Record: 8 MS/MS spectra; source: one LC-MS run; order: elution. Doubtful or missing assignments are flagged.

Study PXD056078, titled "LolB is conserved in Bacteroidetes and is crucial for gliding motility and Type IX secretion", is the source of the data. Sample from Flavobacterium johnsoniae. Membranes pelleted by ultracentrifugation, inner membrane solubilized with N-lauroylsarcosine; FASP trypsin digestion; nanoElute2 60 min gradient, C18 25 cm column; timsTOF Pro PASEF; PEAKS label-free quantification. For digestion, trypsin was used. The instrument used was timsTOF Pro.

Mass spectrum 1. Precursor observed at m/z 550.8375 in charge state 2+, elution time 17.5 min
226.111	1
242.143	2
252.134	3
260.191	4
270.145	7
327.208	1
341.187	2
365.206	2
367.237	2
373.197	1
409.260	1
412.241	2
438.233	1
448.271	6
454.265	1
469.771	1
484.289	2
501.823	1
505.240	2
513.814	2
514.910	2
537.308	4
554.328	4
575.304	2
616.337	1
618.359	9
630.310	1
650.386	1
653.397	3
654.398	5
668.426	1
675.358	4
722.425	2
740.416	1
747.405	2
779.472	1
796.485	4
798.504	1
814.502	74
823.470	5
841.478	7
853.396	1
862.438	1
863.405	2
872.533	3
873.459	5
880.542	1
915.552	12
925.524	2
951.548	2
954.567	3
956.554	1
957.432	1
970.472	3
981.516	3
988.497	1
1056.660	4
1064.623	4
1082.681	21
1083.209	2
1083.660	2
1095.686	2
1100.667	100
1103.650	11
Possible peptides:
#1 K[Carbamidomethyl]TPVAVSTIK (80%)
#2 [Carbamidomethyl]-KTPVAVSTIK (10%)
The fragments leave the site open.
Observed mass: 1099.660 Da
Fragment assignments (best match):
226.111	1	?
242.143	2	?
252.134	3	?
260.191	4	?
270.145	7	b2-NH3
327.208	1	b6²⁺
341.187	2	?
365.206	2	?
367.237	2	?
373.197	1	?
409.260	1	?
412.241	2	b8-H2O²⁺
438.233	1	?
448.271	6	y4
454.265	1	PVAVS internal
469.771	1	?
484.289	2	?
501.823	1	?
505.240	2	?
513.814	2	?
514.910	2	?
537.308	4	b5-NH3
554.328	4	b5
575.304	2	?
616.337	1	?
618.359	9	?
630.310	1	?
650.386	1	?
653.397	3	b6
654.398	5	?
668.426	1	?
675.358	4	?
722.425	2	b7-H2O
740.416	1	b7
747.405	2	?
779.472	1	?
796.485	4	y8-H2O
798.504	1	?
814.502	74	y8
823.470	5	b8-H2O
841.478	7	b8
853.396	1	?
862.438	1	?
863.405	2	?
872.533	3	?
873.459	5	?
880.542	1	?
915.552	12	y9
925.524	2	?
951.548	2	?
954.567	3	b9
956.554	1	?
957.432	1	?
970.472	3	?
981.516	3	?
988.497	1	?
1056.660	4	?
1064.623	4	?
1082.681	21	?
1083.209	2	?
1083.660	2	?
1095.686	2	?
1100.667	100	p
1103.650	11	?

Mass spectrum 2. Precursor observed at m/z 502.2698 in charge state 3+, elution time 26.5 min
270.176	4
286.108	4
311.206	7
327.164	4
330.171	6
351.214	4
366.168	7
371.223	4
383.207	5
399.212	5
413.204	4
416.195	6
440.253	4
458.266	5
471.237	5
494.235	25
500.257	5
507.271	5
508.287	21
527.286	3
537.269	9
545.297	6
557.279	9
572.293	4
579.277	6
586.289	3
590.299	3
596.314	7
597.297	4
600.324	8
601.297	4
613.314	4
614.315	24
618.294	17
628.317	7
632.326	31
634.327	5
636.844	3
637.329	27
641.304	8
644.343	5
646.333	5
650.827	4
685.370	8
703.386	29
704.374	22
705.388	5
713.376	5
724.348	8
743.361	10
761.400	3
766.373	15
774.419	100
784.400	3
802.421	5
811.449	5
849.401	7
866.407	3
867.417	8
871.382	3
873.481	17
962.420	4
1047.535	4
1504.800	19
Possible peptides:
#1 SKLESSVAIT[Dehydrated]TMGAK (65%)
#2 SKLESSVAITT[Dehydrated]MGAK (25%)
The fragments leave the site open.
From protein: Outer membrane receptor proteins, mostly Fe transport (SAMN05444388_101690, A0A1M5H4G5) | Observed mass: 1503.788 Da
Fragment assignments (best match):
270.176	4	?
286.108	4	?
311.206	7	b3-H2O
327.164	4	?
330.171	6	?
351.214	4	?
366.168	7	?
371.223	4	?
383.207	5	?
399.212	5	?
413.204	4	?
416.195	6	?
440.253	4	b4-H2O
458.266	5	b4
471.237	5	?
494.235	25	?
500.257	5	?
507.271	5	?
508.287	21	?
527.286	3	b5-H2O
537.269	9	?
545.297	6	b5
557.279	9	?
572.293	4	y6-H2O
579.277	6	?
586.289	3	?
590.299	3	y6
596.314	7	?
597.297	4	?
600.324	8	?
601.297	4	?
613.314	4	?
614.315	24	b6-H2O
618.294	17	?
628.317	7	?
632.326	31	b6
634.327	5	?
636.844	3	?
637.329	27	?
641.304	8	?
644.343	5	b13²⁺
646.333	5	?
650.827	4	?
685.370	8	y7-H2O
703.386	29	y7
704.374	22	?
705.388	5	?
713.376	5	b7-H2O
724.348	8	?
743.361	10	?
761.400	3	?
766.373	15	?
774.419	100	y8
784.400	3	?
802.421	5	b8
811.449	5	?
849.401	7	?
866.407	3	?
867.417	8	?
871.382	3	?
873.481	17	y9
962.420	4	?
1047.535	4	y11
1504.800	19	p

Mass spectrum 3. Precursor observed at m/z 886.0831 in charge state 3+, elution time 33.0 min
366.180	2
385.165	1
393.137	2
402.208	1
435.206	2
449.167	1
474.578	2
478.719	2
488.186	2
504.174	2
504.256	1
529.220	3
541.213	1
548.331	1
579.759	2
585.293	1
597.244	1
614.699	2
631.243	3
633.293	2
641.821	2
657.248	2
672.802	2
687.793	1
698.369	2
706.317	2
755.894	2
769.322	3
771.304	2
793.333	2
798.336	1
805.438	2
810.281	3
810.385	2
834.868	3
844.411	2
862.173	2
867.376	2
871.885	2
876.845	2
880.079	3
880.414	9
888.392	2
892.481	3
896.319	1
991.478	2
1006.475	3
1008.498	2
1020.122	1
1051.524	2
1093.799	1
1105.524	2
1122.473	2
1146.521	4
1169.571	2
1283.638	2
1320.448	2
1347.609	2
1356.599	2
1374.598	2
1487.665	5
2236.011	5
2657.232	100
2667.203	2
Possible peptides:
#1 LDHSEGSFDSADLIYGGDTQKW[Oxidation]AK (35%)
#2 another sequence or form (65%)
Observed mass: 2655.227 Da
Fragment assignments:
366.180	2	b3
385.165	1	?
393.137	2	?
402.208	1	?
435.206	2	b4-H2O
449.167	1	?
474.578	2	?
478.719	2	?
488.186	2	?
504.174	2	?
504.256	1	?
529.220	3	b10-H2O²⁺
541.213	1	?
548.331	1	y4
579.759	2	?
585.293	1	y10²⁺
597.244	1	?
614.699	2	?
631.243	3	b12²⁺
633.293	2	?
641.821	2	y11²⁺
657.248	2	?
672.802	2	?
687.793	1	b13²⁺
698.369	2	y12²⁺
706.317	2	?
755.894	2	y13²⁺
769.322	3	?
771.304	2	?
793.333	2	?
798.336	1	?
805.438	2	?
810.281	3	?
810.385	2	?
834.868	3	?
844.411	2	?
862.173	2	?
867.376	2	?
871.885	2	?
876.845	2	?
880.079	3	p-H2O³⁺
880.414	9	p-NH3³⁺
888.392	2	?
892.481	3	?
896.319	1	?
991.478	2	?
1006.475	3	?
1008.498	2	?
1020.122	1	?
1051.524	2	?
1093.799	1	?
1105.524	2	?
1122.473	2	?
1146.521	4	?
1169.571	2	y10
1283.638	2	?
1320.448	2	?
1347.609	2	?
1356.599	2	b13-H2O
1374.598	2	b13
1487.665	5	b14
2236.011	5	?
2657.232	100	?
2667.203	2	?

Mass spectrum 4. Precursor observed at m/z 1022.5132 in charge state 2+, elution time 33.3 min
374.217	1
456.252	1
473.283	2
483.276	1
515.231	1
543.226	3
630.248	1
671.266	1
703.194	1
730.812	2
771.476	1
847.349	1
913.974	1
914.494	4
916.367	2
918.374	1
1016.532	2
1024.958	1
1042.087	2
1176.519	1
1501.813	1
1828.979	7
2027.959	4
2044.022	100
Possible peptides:
#1 GC[Carbamidomethyl]PEVSSQALEDLK[Carbamidomethyl]VQAR (40%)
#2 another sequence or form (60%)
Observed mass: 2043.012 Da
Fragment assignments:
374.217	1	y3
456.252	1	y4-NH3
473.283	2	y4
483.276	1	?
515.231	1	?
543.226	3	b5
630.248	1	b6
671.266	1	?
703.194	1	?
730.812	2	?
771.476	1	y6
847.349	1	?
913.974	1	y16²⁺
914.494	4	?
916.367	2	b9
918.374	1	?
1016.532	2	?
1024.958	1	?
1042.087	2	?
1176.519	1	?
1501.813	1	y13
1828.979	7	?
2027.959	4	?
2044.022	100	?

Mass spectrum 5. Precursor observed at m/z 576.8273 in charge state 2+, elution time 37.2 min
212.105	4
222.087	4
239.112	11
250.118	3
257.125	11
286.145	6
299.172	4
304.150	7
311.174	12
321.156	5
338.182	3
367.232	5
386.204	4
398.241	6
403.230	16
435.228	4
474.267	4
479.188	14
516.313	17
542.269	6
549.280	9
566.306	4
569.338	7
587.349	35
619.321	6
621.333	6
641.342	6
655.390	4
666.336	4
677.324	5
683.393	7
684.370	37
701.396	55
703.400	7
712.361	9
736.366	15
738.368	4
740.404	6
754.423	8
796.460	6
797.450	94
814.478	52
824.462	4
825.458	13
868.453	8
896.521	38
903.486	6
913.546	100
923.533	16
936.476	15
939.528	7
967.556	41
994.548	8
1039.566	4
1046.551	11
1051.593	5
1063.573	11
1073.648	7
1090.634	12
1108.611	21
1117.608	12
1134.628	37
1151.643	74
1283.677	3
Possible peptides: no reliable match
Observed mass: 1151.640 Da

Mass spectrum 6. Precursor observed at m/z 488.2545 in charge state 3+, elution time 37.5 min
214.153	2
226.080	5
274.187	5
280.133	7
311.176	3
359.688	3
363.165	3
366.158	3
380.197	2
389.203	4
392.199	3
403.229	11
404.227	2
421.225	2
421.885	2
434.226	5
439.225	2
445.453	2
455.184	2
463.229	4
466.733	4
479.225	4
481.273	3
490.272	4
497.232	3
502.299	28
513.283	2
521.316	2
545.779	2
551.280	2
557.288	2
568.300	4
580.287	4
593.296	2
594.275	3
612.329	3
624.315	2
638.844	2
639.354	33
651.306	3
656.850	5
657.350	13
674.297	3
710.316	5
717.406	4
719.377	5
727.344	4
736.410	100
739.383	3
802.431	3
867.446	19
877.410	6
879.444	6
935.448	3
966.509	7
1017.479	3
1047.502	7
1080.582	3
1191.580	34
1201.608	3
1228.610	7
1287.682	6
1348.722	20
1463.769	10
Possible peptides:
#1 DALT[Dehydrated]NVMPHVEVR (80%)
#2 another sequence or form (20%)
Observed mass: 1461.742 Da
Fragment assignments:
214.153	2	?
226.080	5	?
274.187	5	y2
280.133	7	?
311.176	3	y5-H2O²⁺
359.688	3	?
363.165	3	?
366.158	3	MPH internal
380.197	2	?
389.203	4	?
392.199	3	?
403.229	11	y3
404.227	2	?
421.225	2	?
421.885	2	?
434.226	5	y7²⁺
439.225	2	?
445.453	2	?
455.184	2	?
463.229	4	PHVE internal
466.733	4	?
479.225	4	b5-H2O
481.273	3	?
490.272	4	?
497.232	3	b5
502.299	28	y4
513.283	2	?
521.316	2	?
545.779	2	?
551.280	2	?
557.288	2	?
568.300	4	?
580.287	4	?
593.296	2	?
594.275	3	?
612.329	3	?
624.315	2	?
638.844	2	y11²⁺
639.354	33	y5
651.306	3	?
656.850	5	?
657.350	13	?
674.297	3	?
710.316	5	b7-NH3
717.406	4	?
719.377	5	y6-NH3
727.344	4	b7
736.410	100	y6
739.383	3	?
802.431	3	?
867.446	19	y7
877.410	6	?
879.444	6	?
935.448	3	?
966.509	7	y8
1017.479	3	?
1047.502	7	?
1080.582	3	?
1191.580	34	?
1201.608	3	?
1228.610	7	?
1287.682	6	?
1348.722	20	?
1463.769	10	?

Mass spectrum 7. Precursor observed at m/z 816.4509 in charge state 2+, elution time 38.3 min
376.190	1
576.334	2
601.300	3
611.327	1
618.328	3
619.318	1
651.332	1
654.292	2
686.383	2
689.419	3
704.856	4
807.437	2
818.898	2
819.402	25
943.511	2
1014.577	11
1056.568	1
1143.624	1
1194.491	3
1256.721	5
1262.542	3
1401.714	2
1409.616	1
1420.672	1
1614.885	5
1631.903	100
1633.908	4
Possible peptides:
#1 LFDNKPLDISLTQK (90%)
Calculated monoisotopic mass: 1630.8930 Da | Precursor mass error: -3.5 ppm | From protein: cytochrome-c oxidase (SAMN05444388_105281, A0A1M5PA30) | Observed mass: 1630.887 Da | Peptide ends: one end was not made by the enzyme
Fragment assignments:
376.190	1	b3
576.334	2	y5
601.300	3	b5-NH3
611.327	1	?
618.328	3	b5
619.318	1	?
651.332	1	?
654.292	2	?
686.383	2	y12²⁺
689.419	3	y6
704.856	4	?
807.437	2	p-H2O²⁺
818.898	2	?
819.402	25	?
943.511	2	?
1014.577	11	y9
1056.568	1	b9
1143.624	1	b10
1194.491	3	?
1256.721	5	y11
1262.542	3	?
1401.714	2	?
1409.616	1	?
1420.672	1	?
1614.885	5	?
1631.903	100	p
1633.908	4	?

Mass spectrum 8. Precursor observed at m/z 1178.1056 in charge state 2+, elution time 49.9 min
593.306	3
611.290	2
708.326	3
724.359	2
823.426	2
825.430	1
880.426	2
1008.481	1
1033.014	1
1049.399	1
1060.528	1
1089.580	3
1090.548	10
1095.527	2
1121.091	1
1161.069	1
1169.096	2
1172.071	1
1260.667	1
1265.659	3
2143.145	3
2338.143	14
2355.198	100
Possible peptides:
#1 DPNGNIIVNSAGIPLATN[Deamidated]GFDVR (90%)
Calculated monoisotopic mass: 2354.1866 Da | Precursor mass error: +4.2 ppm | From protein: SusC-like TonB-dependent receptor (Fjoh_2043, A5FI95) | Observed mass: 2354.197 Da
Fragment assignments:
593.306	3	y5
611.290	2	b6
708.326	3	y6
724.359	2	b7
823.426	2	b8
825.430	1	?
880.426	2	y8
1008.481	1	?
1033.014	1	?
1049.399	1	?
1060.528	1	?
1089.580	3	?
1090.548	10	y10
1095.527	2	b11
1121.091	1	?
1161.069	1	?
1169.096	2	p-H2O²⁺
1172.071	1	?
1260.667	1	y12
1265.659	3	b13
2143.145	3	y21
2338.143	14	?
2355.198	100	p